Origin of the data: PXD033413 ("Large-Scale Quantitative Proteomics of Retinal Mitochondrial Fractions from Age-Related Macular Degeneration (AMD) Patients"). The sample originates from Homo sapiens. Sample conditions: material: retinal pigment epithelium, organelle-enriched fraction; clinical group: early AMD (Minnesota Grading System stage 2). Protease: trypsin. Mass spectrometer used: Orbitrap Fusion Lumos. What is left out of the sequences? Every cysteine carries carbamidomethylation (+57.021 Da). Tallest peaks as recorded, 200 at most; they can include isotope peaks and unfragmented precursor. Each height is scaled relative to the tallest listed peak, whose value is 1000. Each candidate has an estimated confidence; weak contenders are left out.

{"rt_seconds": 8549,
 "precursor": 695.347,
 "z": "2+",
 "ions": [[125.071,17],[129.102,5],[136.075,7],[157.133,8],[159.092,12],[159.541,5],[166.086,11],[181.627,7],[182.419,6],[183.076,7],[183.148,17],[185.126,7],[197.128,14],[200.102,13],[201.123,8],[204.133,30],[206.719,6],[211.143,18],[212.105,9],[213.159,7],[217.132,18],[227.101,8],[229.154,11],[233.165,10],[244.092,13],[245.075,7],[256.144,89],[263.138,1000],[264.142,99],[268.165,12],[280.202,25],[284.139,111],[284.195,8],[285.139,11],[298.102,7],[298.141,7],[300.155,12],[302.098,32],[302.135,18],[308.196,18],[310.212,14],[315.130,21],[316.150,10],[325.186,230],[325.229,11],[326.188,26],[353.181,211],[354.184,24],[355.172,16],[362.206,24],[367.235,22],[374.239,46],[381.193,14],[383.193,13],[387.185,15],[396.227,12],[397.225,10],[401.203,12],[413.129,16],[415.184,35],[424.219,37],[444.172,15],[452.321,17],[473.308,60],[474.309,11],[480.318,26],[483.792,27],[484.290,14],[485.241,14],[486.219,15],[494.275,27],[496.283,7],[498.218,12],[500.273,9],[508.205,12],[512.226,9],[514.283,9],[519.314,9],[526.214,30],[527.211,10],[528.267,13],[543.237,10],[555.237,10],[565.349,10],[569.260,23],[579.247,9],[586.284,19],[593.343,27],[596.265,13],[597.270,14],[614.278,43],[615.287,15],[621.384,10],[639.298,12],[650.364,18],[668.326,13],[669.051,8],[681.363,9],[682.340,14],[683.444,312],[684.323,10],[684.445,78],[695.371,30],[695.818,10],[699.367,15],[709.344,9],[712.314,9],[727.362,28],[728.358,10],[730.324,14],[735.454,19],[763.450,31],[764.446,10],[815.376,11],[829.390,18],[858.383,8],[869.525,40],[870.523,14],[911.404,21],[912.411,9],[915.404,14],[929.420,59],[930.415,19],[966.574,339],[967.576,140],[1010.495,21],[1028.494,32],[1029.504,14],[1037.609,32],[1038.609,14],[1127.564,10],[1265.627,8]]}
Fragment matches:
- y1, 166.086
- b2-NH3, 183.076
- b2, 200.102
- y2, 263.138
- y2 iso1, 264.142
- GLL internal, 284.195
- b3-NH3, 298.102
- LSD-H2O internal, 298.141
- EGL internal, 300.155
- DEG internal, 302.098
- SDV internal, 302.135
- b3, 315.130
- LSD internal, 316.150
- y3, 362.206
- SDVV internal, 401.203
- DEGL internal, 415.184
- b4, 444.172
- a6, 586.284
- b6-H2O, 596.265
- b6, 614.278
- b6 iso1, 615.287
- a7, 699.367
- b7-H2O, 709.344
- b7, 727.362
- b9-H2O, 911.404
- b9-H2O iso1, 912.411
- b9, 929.420
- b9 iso1, 930.415
- b10, 1028.494
- b10 iso1, 1029.504
- b11, 1127.564
Ranking:
- AQDEGLLSDVVPF: 0.99
Modified residues: none
Elemental formula: C62H96N14O22
Matched intensity: 36%
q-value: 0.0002
Protein's organism: Homo sapiens
Neutral mass: 1388.679 Da
Order taken from the database: A1-Q2, G5-L6, S8-D9